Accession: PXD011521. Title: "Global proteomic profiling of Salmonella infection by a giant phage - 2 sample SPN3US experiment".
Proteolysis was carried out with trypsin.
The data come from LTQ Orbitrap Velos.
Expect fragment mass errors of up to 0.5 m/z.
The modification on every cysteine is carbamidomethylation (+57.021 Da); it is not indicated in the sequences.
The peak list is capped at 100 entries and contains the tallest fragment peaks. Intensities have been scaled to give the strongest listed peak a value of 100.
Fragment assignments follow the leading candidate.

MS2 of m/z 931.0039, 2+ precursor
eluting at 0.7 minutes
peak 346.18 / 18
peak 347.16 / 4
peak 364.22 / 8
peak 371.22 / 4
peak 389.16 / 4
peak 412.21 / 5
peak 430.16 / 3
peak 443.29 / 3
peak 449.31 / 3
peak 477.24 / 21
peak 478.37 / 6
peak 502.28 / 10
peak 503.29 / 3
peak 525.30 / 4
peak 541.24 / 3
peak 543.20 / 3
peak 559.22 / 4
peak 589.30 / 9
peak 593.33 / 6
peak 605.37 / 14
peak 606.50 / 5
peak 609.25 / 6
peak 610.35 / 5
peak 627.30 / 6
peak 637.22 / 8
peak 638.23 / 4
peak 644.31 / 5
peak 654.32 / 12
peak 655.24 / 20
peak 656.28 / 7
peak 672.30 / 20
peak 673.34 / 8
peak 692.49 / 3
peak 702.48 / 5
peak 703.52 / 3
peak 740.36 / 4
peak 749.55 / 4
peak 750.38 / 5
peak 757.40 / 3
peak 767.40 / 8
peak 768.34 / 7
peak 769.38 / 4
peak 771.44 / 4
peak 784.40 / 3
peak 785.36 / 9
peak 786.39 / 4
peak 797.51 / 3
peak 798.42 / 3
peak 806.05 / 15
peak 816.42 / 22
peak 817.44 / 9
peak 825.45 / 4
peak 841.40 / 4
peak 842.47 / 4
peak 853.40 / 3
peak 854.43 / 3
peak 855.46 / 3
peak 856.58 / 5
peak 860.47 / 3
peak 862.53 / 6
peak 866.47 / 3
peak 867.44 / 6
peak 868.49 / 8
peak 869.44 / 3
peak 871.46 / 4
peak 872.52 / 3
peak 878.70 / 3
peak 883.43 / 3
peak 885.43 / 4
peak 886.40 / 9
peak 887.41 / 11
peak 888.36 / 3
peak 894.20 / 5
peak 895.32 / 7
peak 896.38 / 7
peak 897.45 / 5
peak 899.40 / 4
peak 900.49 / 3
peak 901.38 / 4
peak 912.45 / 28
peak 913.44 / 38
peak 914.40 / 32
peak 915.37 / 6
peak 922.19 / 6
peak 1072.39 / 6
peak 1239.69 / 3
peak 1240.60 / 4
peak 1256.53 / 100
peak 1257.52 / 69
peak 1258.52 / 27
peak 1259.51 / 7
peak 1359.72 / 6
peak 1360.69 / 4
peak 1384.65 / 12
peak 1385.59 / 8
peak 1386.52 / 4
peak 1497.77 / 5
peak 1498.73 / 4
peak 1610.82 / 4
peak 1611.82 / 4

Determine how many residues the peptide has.
The peptide has 16 residues.

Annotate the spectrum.
b3-18 (346.18); b3 (364.22); a4 (449.31); b4 (477.24); b4 M+1 (478.37); y4 (502.28); y4 M+1 (503.29); b5 (605.37); b5 M+1 (606.50); b6 (702.48); b7-18 (771.44); y14^2 (806.05); b8-18 (868.49); b8 (886.40); y9 (1072.39); y11 (1256.53); y11 M+1 (1257.52); b12 (1359.72); b12 M+1 (1360.69); y12 (1384.65); y12 M+1 (1385.59); y13 (1497.77); y13 M+1 (1498.73); y14 (1610.82); y14 M+1 (1611.82)

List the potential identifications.
HILLKPSPIMNDQQAR
Confidence: 99%
Could also be: -

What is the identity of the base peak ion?
m/z 1256.53, ion y11, the last 11 residues (PSPIMNDQQAR), charge 1+.

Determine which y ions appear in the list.
y4, y9, y11, y12, y13 and y14.

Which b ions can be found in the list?
b3, b4, b5, b6, b8 and b12.

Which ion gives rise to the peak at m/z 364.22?
The ion at m/z 364.22 is b3, corresponding to the first 3 residues (HIL), charge 1+.